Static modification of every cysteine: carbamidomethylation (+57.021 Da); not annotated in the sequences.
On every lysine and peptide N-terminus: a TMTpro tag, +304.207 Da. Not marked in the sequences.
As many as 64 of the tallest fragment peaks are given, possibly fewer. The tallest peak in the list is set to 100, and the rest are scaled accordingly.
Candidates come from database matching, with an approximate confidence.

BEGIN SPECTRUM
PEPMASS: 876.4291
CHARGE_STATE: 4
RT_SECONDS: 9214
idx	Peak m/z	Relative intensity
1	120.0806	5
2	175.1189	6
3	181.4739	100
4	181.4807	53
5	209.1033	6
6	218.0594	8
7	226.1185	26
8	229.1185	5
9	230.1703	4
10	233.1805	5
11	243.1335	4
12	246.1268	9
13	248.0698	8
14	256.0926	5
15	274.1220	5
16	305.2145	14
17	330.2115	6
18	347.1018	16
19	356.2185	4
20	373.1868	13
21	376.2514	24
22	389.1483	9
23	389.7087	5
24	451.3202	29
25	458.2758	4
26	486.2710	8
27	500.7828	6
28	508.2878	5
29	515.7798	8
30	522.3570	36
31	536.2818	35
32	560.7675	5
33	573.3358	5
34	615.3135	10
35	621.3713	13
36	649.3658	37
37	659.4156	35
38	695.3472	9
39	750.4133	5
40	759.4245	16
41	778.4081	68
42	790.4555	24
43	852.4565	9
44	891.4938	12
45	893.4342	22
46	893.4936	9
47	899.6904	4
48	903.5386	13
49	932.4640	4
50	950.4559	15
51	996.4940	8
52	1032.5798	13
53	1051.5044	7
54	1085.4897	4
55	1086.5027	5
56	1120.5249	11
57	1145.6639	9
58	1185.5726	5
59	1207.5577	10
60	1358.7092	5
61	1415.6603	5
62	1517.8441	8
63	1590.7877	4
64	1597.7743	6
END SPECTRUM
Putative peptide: ACIEN(deam)GTSCIDICGEPQFLELMHAK
Conf.: 0.99
Modified residues: deamidation on N5
Molecular formula: C137[13C]14H242N34[15N]4O48S4
Theoretical neutral mass: 3501.6898 Da
Bond coverage: 16 of 24
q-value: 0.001
Taxon: Mus musculus
Precursor neutral mass: 3501.687 Da
Order taken from the database: S8-C13, G14-E15, P16-F18
What each peak is:
ion	m/z
F immonium	120.0806
internal HA	209.1033
internal CG	218.0594
internal PQ	226.1185
internal ID	229.1185
internal IE	243.1335
internal CI-CO	246.1268
internal SC	248.0698
internal CI	274.1220
whole tag	305.2145
y3++	330.2115
internal CGE	347.1018
internal LEL	356.2185
internal PQF	373.1868
b1	376.2514
internal CID	389.1483
y1	451.3202
internal PQFL	486.2710
a2	508.2878
y2	522.3570
b2	536.2818
y7++	573.3358
internal PQFLE	615.3135
a3	621.3713
b3	649.3658
y3	659.4156
a4	750.4133
y10++	759.4245
b4	778.4081
y4	790.4555
y12++	852.4565
b5	893.4342
y5	903.5386
b6	950.4559
y6	1032.5798
b7	1051.5044
b8-H2O	1120.5249
y7	1145.6639
y10	1517.8441

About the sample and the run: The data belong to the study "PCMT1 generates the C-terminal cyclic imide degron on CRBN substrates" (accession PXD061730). Species in the dataset: Homo sapiens and Mus musculus. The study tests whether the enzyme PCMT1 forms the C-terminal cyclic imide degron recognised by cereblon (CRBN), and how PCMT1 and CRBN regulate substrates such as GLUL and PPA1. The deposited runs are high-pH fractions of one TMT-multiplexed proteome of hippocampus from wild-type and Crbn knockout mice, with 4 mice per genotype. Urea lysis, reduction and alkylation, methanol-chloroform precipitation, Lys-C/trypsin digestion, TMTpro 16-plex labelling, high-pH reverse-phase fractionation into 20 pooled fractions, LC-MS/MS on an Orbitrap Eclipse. Sample details: run type: fraction series; material: hippocampus; tmt channels: wild type and Crbn knockout mice (4 each); fraction: 7. The digesting enzyme was trypsin. The instrument in this experiment was Orbitrap Eclipse; ions were fragmented by HCD.